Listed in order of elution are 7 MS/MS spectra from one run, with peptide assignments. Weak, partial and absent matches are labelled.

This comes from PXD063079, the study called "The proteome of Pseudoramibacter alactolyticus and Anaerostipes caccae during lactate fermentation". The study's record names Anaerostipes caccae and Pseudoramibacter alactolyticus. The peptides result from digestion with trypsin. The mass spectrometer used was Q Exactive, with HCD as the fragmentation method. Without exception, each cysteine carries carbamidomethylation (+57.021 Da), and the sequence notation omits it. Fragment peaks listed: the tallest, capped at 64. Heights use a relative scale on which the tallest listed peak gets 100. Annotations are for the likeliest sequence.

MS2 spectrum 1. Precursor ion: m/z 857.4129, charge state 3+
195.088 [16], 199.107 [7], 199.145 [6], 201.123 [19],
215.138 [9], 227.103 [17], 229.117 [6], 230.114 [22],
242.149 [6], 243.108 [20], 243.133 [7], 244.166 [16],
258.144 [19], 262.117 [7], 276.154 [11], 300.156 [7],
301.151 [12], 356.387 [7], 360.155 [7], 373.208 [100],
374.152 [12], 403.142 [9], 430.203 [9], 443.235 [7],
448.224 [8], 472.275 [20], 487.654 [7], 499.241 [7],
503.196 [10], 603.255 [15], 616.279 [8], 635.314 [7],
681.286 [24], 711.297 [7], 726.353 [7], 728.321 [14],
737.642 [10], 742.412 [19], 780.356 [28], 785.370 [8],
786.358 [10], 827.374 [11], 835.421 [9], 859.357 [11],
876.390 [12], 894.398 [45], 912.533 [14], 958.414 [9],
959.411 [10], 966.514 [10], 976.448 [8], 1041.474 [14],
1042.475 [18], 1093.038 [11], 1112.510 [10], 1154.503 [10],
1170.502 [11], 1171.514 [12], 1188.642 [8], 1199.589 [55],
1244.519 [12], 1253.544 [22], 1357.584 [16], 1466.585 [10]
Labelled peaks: y3 = 373.208 | y12 = 1199.589 | b8 = 894.398 | b7 = 780.356 | b6 = 681.286 | b11-H2O = 1253.544 | y4 = 472.275 | y2-H2O = 258.144 | internal-TV = 201.123 | y7 = 742.412 | b9 isotope = 1042.475 | internal-PE = 227.103 | b2 = 195.088 | y9 = 912.533 | b9 = 1041.474 | b8-H2O = 876.390 | b10 isotope = 1171.514 | b10 = 1170.502 | y2 = 276.154 | internal-LE-CO = 215.138 | internal-LE = 243.133 | internal-PE-CO = 199.107 | internal-NF = 262.117 | internal-VV = 199.145
Potential peptides:
* GHLEEDVNFETVN(deam)GDGIGNVVPEK isolated at M+1 (90%)

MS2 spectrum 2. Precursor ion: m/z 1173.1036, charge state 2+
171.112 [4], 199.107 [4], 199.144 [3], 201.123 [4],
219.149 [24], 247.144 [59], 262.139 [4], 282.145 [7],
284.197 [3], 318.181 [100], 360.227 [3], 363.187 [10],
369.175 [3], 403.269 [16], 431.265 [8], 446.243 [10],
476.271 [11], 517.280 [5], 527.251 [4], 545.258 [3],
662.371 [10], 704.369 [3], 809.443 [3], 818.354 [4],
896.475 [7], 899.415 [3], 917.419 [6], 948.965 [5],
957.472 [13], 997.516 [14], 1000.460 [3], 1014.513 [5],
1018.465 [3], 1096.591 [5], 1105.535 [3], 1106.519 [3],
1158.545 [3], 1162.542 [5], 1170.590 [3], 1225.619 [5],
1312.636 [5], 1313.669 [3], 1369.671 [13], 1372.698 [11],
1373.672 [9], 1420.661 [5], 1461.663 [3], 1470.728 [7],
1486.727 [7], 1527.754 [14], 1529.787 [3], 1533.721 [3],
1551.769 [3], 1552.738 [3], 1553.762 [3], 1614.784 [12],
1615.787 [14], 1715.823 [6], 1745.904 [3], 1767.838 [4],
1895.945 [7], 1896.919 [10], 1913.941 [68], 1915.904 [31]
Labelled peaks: y20-H2O = 1913.941 | y20-H2O++ = 957.472 | y14 = 1372.698 | y15 = 1486.727 | y12 = 1162.542 | y2-NH3 = 201.123 | b16-H2O = 1551.769 | y7 = 704.369 | y11 = 1105.535 | y4 = 360.227 | b16-NH3 = 1552.738 | b2 = 199.144
Potential peptides:
* VVITGMGTVNPLGNDTAASWAAAK isolated at M+1 (75%)

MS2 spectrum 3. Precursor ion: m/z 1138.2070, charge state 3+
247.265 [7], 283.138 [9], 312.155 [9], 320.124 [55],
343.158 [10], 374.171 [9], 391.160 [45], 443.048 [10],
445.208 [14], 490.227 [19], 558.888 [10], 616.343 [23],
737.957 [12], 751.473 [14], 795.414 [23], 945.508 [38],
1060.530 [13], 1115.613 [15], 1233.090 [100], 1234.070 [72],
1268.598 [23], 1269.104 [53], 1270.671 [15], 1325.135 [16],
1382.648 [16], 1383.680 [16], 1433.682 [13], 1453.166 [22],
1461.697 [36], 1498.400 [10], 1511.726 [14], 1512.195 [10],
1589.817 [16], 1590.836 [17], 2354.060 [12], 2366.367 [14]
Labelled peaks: y22++ = 1233.090 | b23++ = 1234.070 | b3 = 320.124 | y23++ isotope = 1269.104 | b4 = 391.160 | y9 = 945.508 | y27++ = 1461.697 | y6 = 616.343 | y14++ = 795.414 | y23++ = 1268.598 | y27-NH3++ = 1453.166 | b5 = 490.227 | y14 = 1589.817 | y24++ = 1325.135 | y25++ = 1382.648 | y12 = 1270.671 | y10 = 1060.530 | internal-DAVG = 343.158 | internal-PAN = 283.138
Potential peptides:
* GFDAVGTDLAPANEAYDDYRPLDITDEAAVAR isolated at M+1 (90%)

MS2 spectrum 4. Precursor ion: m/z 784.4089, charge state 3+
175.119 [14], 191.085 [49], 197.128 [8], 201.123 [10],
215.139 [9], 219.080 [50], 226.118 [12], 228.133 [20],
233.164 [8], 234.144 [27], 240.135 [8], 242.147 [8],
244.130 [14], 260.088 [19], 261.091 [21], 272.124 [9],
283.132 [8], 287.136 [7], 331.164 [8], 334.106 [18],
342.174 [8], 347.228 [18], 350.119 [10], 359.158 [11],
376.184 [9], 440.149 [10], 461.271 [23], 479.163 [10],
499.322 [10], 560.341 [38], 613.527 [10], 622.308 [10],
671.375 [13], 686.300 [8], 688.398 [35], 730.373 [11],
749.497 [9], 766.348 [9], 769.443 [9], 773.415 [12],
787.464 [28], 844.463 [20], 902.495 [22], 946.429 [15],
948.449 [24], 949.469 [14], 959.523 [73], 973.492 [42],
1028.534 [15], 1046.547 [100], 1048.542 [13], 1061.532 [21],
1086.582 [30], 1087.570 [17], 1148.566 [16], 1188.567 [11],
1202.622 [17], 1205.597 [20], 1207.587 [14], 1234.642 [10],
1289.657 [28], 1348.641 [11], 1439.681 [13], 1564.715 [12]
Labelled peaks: y10 = 1046.547 | y9 = 959.523 | b2 = 219.080 | a2 = 191.085 | y5 = 560.341 | y6 = 688.398 | y13 = 1289.657 | y7 = 787.464 | y2 = 234.144 | b8 = 948.449 | y4 = 461.271 | y8 = 902.495 | internal-ME = 261.091 | b9 = 1061.532 | b11 = 1205.597 | internal-VQ = 228.133 | internal-SGD = 260.088 | y3 = 347.228 | b10 = 1148.566 | y10-H2O = 1028.534 | internal-DK = 244.130 | y6-NH3 = 671.375 | internal-VSGD = 359.158 | b11-NH3 = 1188.567 | internal-LS = 201.123 | b3 = 350.119 | b4 = 479.163 | internal-GDV = 272.124 | internal-QVN = 342.174
Potential peptides:
* SMMELDKLLSGVSGDVQVNLSK isolated at M+1 (99%)

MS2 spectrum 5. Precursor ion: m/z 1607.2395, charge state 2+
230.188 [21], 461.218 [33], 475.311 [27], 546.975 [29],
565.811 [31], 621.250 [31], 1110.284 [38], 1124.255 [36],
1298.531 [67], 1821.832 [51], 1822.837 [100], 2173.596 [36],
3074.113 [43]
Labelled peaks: y15 isotope = 1822.837 | y10 = 1298.531 | y15 = 1821.832 | y4 = 461.218 | y5 = 621.250
Potential peptides:
* DN(deam)FESEVLQSNKPVLVDFWASWCGPCK (25%)
* DNFESEVLQSN(deam)KPVLVDFWASWCGPCK (20%)
* DNFESEVLQSNKPVLVDFWASWCGPCK isolated at M+1 (10%)
* DNFESEVLQ(deam)SNKPVLVDFWASWCGPCK (5%)
Deamidation and a 13C precursor both add about 1 Da.

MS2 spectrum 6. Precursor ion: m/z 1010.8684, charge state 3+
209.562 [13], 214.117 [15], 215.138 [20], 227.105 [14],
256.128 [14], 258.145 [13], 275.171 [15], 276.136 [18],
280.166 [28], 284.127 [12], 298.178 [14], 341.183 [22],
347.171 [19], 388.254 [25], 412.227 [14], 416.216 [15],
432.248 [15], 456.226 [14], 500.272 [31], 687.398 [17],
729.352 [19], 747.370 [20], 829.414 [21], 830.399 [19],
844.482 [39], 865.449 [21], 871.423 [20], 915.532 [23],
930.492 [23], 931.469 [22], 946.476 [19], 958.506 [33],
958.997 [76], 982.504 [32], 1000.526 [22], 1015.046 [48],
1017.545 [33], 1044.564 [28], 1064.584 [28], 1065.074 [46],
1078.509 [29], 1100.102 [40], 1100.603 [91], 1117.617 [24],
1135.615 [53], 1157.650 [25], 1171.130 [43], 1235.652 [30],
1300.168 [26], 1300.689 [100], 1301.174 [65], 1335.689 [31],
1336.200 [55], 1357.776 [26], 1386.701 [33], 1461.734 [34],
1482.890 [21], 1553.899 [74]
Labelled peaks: y21++ isotope = 1100.603 | y26++ isotope = 1336.200 | y22++ = 1135.615 | y19++ = 1015.046 | y23++ = 1171.130 | y21++ = 1100.102 | y18++ = 958.506 | y9-NH3 = 982.504 | y9++ = 500.272 | y26++ = 1335.689 | y24++ = 1235.652 | y20++ = 1064.584 | y25++ = 1300.168 | b4-H2O = 341.183 | internal-QAF = 347.171 | b9 = 830.399 | internal-AAA = 214.117 | b5-H2O = 412.227 | b3 = 258.145
Potential peptides:
* GVTTAEEAAAVIGEGLQAFTIPGSVAEQRR isolated at M+2 (90%)

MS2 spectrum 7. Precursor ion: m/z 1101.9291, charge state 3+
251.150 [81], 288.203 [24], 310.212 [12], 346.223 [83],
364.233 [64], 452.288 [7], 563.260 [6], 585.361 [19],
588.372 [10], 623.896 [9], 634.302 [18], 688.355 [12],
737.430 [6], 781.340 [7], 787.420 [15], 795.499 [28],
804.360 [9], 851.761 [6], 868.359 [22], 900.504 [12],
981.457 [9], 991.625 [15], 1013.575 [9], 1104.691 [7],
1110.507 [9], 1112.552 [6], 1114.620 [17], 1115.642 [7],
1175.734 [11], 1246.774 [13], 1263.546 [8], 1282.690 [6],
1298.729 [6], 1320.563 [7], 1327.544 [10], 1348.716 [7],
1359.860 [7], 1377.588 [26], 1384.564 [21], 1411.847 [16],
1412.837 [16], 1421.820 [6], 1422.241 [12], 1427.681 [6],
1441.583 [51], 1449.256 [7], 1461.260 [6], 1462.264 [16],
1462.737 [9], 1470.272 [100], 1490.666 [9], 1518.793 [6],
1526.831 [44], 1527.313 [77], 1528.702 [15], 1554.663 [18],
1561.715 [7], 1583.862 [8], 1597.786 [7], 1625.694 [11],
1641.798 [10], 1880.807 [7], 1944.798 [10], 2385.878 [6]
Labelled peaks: y26++ = 1470.272 | b3-H2O = 346.223 | b2 = 251.150 | b3 = 364.233 | y27++ = 1526.831 | y10 = 1114.620 | y13 = 1411.847 | y7 = 787.420 | y8 = 900.504 | y6 = 688.355 | y9 = 1013.575 | y26-H2O++ = 1461.260 | y23++ = 1282.690
Potential peptides:
* HIIPFMLEELREGNPDIAITLLVATGFHR isolated at M+1 (90%)